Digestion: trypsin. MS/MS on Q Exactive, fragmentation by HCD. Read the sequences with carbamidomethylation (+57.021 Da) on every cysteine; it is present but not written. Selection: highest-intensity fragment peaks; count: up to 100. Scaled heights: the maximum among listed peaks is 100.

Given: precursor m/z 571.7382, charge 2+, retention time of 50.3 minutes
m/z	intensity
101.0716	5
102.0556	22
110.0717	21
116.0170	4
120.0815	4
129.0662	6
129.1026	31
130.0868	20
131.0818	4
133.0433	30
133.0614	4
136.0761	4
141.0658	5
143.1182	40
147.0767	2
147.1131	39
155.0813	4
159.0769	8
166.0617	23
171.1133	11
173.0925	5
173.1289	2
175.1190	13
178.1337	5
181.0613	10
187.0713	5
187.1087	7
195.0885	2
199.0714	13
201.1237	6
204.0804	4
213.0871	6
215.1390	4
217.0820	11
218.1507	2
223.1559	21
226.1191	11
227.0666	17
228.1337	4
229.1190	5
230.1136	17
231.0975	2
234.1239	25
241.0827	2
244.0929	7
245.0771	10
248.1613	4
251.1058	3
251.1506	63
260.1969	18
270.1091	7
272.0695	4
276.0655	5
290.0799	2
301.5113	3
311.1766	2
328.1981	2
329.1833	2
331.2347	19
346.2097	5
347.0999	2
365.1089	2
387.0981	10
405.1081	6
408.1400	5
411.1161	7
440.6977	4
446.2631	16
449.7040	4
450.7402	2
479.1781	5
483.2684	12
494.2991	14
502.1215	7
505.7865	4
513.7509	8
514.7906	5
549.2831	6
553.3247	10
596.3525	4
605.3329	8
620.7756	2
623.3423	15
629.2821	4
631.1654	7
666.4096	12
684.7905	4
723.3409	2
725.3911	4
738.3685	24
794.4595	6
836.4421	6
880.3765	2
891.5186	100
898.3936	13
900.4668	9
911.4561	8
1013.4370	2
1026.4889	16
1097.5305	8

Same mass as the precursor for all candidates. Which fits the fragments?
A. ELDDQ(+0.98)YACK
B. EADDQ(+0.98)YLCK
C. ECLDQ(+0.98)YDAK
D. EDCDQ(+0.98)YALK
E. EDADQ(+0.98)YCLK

Choice D, EDCDQ(+0.98)YALK.

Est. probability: 0.99
Peak assignments: {"102.0556": "a(1)", "129.1026": "y(1)-H2O", "130.0868": "y(1)-NH3", "133.0433": "imm(C(cam))", "136.0761": "imm(Y)", "147.1131": "y(1)", "217.0820": "a(2)", "227.0666": "b(2)-H2O", "245.0771": "b(2)", "260.1969": "y(2)", "331.2347": "y(3)", "387.0981": "b(3)-H2O", "405.1081": "b(3)", "408.1400": "DQ(+0.98)Y internal", "440.6977": "y(7)-H2O++", "449.7040": "y(7)++", "479.1781": "DQ(+0.98)YA internal", "494.2991": "y(4)", "502.1215": "b(4)-H2O", "623.3423": "y(5)", "631.1654": "b(5)-H2O", "738.3685": "y(6)", "898.3936": "y(7)"}